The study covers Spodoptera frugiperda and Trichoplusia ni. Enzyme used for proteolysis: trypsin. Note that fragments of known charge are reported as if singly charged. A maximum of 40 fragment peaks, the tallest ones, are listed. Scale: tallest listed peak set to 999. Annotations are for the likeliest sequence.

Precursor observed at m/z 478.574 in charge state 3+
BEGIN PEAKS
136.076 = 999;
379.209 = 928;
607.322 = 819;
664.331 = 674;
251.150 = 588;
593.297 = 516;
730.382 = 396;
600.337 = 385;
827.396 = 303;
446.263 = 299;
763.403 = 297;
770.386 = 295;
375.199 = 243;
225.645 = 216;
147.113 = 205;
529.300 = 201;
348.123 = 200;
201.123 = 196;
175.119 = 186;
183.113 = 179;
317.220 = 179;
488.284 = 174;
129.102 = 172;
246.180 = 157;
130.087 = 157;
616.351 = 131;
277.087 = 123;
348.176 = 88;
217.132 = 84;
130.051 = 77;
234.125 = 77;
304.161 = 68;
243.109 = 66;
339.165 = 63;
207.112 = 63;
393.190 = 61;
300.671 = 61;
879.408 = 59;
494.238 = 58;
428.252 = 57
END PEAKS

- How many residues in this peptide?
  The peptide has 12 residues.

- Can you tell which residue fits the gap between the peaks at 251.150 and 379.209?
  For a gap of 128.059, the match is glutamine (Q), with residue mass 128.059.

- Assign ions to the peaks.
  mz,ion
129.10,y1-H2O
130.09,y1-NH3
136.08,imm. Y
147.11,y1
246.18,y2
251.15,b2
277.09,internal M(+15.99)E
304.16,b5++
317.22,y3
348.12,internal AM(+15.99)E
379.21,b3
428.25,y4-H2O
446.26,y4
494.24,internal HQVE
529.30,y5-CH4SO
593.30,y5
600.34,y6-CH4SO
607.32,b5
664.33,y6
763.40,y7-CH4SO
770.39,b6
827.40,y7

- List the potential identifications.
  {"LHQVEYAM(+15.99)EAVK": "very high"}